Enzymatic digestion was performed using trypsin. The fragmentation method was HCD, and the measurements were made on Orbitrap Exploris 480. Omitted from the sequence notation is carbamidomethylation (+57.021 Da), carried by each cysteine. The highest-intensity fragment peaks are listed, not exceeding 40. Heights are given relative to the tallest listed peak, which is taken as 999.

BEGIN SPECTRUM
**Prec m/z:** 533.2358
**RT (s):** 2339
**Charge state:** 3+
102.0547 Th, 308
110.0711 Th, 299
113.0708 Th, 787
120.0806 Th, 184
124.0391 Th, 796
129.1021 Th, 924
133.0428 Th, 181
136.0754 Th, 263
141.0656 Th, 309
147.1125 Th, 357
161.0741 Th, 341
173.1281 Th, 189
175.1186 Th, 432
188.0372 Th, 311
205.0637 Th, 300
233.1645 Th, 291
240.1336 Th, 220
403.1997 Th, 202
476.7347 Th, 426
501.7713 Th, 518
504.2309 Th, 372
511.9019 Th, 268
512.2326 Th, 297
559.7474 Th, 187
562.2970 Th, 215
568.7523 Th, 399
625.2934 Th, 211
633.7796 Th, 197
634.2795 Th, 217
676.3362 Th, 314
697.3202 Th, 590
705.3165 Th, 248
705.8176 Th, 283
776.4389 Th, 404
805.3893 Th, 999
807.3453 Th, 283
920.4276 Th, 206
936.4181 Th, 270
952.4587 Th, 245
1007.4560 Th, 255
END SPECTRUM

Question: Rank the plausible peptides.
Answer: GM[+15.9949]GSLEAMENGSKDR (very strong)

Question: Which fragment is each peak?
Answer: 175.1186 -> y(1) | 562.2970 -> y(5) | 676.3362 -> y(6) | 936.4181 -> y(8) | 1007.4560 -> y(9) | 504.2309 -> y(9)++ | 568.7523 -> y(10)++ | 625.2934 -> y(11)++ | 697.3202 -> y(13)++ | 205.0637 -> b(2) | 559.7474 -> y(10)-H2O++ | 141.0656 -> b(2)-CH4SO | 511.9019 -> precursor-CH4SO+++ | 102.0547 -> imm E | 512.2326 -> precursor-CH4SO+++ isotope

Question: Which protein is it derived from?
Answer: Inosine-5'-monophosphate dehydrogenase (guaB, Q8A126, Bacteroides thetaiotaomicron), residues 391 to 405; number of other genes with the same peptide: 2.

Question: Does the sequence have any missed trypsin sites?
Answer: No cut occurred after K13, so the count is 1.

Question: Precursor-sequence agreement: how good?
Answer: Theoretical m/z = 533.2363, thus error = -1.0 ppm.